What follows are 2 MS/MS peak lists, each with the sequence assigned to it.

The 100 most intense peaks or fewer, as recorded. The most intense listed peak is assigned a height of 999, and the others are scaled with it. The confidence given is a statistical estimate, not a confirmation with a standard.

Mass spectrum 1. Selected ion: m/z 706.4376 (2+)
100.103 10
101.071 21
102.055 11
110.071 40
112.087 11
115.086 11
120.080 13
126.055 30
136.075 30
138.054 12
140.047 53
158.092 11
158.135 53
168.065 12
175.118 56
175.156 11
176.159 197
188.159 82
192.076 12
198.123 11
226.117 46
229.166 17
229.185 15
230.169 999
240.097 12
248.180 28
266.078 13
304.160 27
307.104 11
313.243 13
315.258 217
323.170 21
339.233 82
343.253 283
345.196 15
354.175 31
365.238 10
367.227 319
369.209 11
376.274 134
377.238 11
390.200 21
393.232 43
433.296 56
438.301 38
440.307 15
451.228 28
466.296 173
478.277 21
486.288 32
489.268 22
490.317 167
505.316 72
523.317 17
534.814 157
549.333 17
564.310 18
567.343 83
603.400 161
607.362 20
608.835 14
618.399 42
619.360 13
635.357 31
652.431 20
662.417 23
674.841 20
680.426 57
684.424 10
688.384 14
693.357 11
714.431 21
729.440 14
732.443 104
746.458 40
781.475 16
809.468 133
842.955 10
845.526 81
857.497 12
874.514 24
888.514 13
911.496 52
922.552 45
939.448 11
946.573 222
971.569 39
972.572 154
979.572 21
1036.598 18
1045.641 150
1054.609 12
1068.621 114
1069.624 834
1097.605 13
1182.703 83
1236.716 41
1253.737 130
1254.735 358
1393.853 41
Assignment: [TMT6plex]-HVTLELGGK[TMT6plex] (0.99)
Calculated monoisotopic mass: 1410.8600 Da
Share of listed intensity explained: 44%
Peak annotations:
  102.055 imm(E)
  110.071 imm(H)
  230.169 tag ion
  339.233 a1
  367.227 b1
  376.274 y1
  433.296 y2
  438.301 a2
  466.296 b2
  490.317 y3
  549.333 b3-18
  567.343 b3
  603.400 y4
  652.431 a4
  662.417 b4-18
  680.426 b4
  714.431 y5-18
  732.443 y5
  781.475 a5
  809.468 b5
  845.526 y6
  922.552 b6
  946.573 y7
  979.572 b7
  1036.598 b8
  1045.641 y8

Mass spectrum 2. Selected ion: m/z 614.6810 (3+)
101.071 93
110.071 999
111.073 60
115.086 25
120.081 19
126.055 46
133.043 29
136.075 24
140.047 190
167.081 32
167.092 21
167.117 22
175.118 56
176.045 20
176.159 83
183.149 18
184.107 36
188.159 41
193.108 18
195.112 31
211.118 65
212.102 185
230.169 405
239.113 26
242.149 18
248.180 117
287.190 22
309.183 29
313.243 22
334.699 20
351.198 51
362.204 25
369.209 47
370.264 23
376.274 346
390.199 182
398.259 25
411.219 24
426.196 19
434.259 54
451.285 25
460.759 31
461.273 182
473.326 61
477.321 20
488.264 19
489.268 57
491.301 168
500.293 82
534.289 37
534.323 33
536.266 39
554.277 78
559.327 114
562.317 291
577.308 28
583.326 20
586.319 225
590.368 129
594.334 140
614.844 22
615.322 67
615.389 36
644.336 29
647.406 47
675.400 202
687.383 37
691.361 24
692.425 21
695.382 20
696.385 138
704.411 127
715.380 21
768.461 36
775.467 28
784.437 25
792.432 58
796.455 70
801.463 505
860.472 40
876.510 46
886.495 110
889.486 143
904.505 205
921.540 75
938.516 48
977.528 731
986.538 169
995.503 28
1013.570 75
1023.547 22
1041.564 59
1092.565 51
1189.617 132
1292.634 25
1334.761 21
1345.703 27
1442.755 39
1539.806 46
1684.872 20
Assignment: [TMT6plex]-GFQIQTHPNVDK[TMT6plex] (0.99)
Calculated monoisotopic mass: 1841.0201 Da
Share of listed intensity explained: 50%
Peak annotations:
  101.071 imm(Q)
  110.071 imm(H)
  111.073 imm(H)+i
  120.081 imm(F)
  184.107 internal PN-28
  211.118 internal TH-28
  212.102 internal PN
  230.169 tag ion
  239.113 internal TH
  242.149 internal QI
  287.190 b1
  376.274 y1
  426.196 internal PNVD
  434.259 b2
  460.759 y6-18^2
  491.301 y2
  534.323 a3
  562.317 b3
  590.368 y3
  647.406 a4
  675.400 b4
  687.383 y4-17
  704.411 y4
  784.437 y5-17
  801.463 y5
  876.510 a6
  886.495 b6-18
  904.505 b6
  938.516 y6
  1013.570 a7
  1023.547 b7-18
  1041.564 b7

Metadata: Source species: Nematostella vectensis. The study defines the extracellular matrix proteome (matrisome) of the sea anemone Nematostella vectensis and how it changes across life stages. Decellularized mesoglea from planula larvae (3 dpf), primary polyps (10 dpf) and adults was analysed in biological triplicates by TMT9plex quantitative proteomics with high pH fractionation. Sample details: material: decellularized mesoglea (extracellular matrix). Protease: trypsin. The instrument was Q Exactive.